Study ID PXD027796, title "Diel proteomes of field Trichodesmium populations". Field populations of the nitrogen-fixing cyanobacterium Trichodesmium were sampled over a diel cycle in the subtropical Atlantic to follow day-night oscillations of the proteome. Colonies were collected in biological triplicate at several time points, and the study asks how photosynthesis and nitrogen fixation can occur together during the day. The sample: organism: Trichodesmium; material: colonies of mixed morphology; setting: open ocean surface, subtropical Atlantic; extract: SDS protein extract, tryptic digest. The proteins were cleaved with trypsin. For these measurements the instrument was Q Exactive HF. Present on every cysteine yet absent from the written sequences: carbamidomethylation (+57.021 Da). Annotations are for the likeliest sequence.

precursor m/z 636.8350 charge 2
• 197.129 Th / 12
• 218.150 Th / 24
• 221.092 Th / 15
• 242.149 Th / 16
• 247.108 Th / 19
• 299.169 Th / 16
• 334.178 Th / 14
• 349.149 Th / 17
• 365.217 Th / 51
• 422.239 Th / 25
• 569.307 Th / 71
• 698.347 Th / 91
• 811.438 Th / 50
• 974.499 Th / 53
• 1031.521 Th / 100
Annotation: none
Rank 1: unassigned
Measured neutral mass: 1271.655 Da